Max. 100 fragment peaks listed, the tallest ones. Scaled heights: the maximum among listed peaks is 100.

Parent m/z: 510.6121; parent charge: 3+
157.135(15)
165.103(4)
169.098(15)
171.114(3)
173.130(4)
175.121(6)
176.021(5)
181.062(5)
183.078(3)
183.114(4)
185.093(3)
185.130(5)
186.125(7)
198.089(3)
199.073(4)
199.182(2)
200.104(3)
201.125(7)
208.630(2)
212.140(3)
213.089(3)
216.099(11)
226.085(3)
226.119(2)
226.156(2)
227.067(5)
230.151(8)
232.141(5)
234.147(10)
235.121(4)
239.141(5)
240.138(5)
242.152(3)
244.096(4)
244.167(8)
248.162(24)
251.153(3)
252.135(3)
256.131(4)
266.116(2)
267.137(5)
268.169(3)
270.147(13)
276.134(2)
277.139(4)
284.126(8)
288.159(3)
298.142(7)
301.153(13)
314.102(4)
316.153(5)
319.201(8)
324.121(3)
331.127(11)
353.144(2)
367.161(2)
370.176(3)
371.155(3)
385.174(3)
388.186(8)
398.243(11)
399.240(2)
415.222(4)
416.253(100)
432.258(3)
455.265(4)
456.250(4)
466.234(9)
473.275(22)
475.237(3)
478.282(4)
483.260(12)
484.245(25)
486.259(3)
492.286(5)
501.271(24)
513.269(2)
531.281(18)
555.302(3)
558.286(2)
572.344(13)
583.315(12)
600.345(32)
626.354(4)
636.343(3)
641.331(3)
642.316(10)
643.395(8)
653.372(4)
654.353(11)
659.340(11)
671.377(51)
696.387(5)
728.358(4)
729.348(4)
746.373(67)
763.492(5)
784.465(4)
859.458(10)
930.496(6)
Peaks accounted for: 416.253 y4; 746.373 y7; 671.377 b6; 600.345 b5; 484.245 b4-17; 248.162 y2; 501.271 b4; 473.275 a4; 531.281 y5; 157.135 int(AI-28); 169.098 int(PA); 270.147 int(PAT); 301.153 b2; 572.344 a5; 483.260 b4-18; 583.315 b5-17; 659.340 y6; 331.127 int(SQD); 654.353 b6-17; 398.243 y4-18; 216.099 int(SQ); 859.458 y8; 642.316 y6-17; 388.186 b3; 284.126 b2-17; 230.151 y2-18; 319.201 y3; 298.142 int(DSL-18); 201.125 int(SL); 186.125 b1; 930.496 y9; 316.153 int(DSL); 185.130 int(AI); 173.130 int(SL-28); 183.114 int(SL-18); 653.372 b6-18; 415.222 int(DSLV); 244.096 int(QD); 784.465 b7; 728.358 y7-18; 729.348 y7-17; 641.331 y6-18; 213.089 int(DP); 385.174 int(DPAT); 371.155 b3-17; 252.135 int(PAT-18); 198.089 int(SQ-18); 370.176 b3-18; 171.114 int(VA); 185.093 int(DP-28); 513.269 y5-18; 208.630 y4(2+)
ID: [Carbamidomethyl]-KDSLVAISQDPATK (medium) or K[Carbamidomethyl]DSLVAISQDPATK (very low)

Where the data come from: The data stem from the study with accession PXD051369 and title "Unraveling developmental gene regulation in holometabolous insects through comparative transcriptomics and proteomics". Sampled organism(s): Bombyx mori. Experimental condition: material: whole animal; time: egg, freshly laid (white); stage: egg. The enzyme used for digestion was trypsin. MS/MS on Orbitrap Exploris 480, fragmentation by HCD.